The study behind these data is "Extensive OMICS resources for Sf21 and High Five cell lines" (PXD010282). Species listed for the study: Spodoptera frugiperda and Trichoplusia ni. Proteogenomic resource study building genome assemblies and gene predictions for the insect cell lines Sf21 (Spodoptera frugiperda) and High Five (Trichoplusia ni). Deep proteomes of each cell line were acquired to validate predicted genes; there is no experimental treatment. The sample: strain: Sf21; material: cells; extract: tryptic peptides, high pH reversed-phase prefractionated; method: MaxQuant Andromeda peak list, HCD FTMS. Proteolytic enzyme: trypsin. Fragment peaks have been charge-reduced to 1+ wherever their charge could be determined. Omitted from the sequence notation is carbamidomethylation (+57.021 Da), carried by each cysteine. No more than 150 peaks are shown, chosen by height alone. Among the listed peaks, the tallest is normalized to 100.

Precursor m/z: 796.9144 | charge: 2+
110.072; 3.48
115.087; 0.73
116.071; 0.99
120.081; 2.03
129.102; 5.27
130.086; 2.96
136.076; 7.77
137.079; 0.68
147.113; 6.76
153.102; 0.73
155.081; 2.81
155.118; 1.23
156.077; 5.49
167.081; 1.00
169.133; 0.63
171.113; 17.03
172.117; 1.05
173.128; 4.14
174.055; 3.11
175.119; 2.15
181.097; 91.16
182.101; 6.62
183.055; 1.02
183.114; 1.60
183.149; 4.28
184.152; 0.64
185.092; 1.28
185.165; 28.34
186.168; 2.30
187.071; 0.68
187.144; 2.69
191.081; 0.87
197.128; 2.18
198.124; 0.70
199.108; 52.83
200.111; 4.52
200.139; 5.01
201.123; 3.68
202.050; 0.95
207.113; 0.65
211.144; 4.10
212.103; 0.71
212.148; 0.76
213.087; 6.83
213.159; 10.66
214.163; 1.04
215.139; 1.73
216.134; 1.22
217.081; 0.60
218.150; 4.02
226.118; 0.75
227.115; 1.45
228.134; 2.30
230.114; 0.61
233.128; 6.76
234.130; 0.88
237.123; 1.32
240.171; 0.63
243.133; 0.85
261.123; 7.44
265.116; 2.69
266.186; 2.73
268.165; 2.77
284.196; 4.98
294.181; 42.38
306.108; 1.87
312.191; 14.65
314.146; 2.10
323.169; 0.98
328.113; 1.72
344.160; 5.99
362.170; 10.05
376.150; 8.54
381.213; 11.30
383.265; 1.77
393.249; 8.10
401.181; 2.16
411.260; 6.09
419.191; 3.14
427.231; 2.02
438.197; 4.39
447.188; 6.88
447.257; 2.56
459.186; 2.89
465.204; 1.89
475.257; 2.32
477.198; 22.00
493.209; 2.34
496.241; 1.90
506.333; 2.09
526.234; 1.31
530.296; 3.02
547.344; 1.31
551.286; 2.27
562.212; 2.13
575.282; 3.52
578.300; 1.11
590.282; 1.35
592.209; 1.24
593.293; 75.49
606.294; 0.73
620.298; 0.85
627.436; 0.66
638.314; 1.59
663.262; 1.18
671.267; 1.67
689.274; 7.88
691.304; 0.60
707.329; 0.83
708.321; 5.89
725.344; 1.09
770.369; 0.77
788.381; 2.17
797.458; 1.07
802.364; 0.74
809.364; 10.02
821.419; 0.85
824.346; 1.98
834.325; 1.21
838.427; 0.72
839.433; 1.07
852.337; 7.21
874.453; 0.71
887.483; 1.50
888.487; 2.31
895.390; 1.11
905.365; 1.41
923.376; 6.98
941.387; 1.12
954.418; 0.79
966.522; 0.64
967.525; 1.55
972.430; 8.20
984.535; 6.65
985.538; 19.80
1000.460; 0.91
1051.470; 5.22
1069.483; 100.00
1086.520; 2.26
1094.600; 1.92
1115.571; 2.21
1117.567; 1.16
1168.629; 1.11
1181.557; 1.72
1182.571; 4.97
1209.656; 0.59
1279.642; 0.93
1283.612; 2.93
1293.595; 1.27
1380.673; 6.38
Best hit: VIPTIPYTDPDYAK (confidence 99%)
Share of listed intensity explained: 54%
Bond coverage: 12 of 13
Measured neutral mass: 1591.814 Da
Residues whose order the peaks leave open: V1-I2
Ion assignments:
147.113 → y1 +K
218.150 → y2 +A
381.213 → y3 +Y
496.241 → y4 +D
593.293 → y5 +P
708.321 → y6 +D
809.364 → y7 +T
972.430 → y8 +Y
1069.483 → y9 +P
1182.571 → y10 +I
1283.612 → y11 +T
1380.673 → y12 +P
213.159 → b2 +VI
411.260 → b4 +PT
129.102 → y1-H2O
130.086 → y1-NH3
200.139 → y2-H2O
201.123 → y2-NH3
575.282 → y5-H2O
954.418 → y8-H2O
1051.470 → y9-H2O
526.234 → y9-H2O++
393.249 → b4-H2O
506.333 → b5-H2O
185.165 → a2
383.265 → a4
294.181 → int. IPT-H2O
312.191 → int. IPT
328.113 → int. DPD
344.160 → int. PYT-H2O
362.170 → int. PYT
376.150 → int. PDY
447.188 → int. PDYA
475.257 → int. TIPY
477.198 → int. PYTD
689.274 → int. PYTDPD
136.076 → imm Y
137.079 → imm Y iso1
186.168 → a2 iso1
214.163 → b2 iso1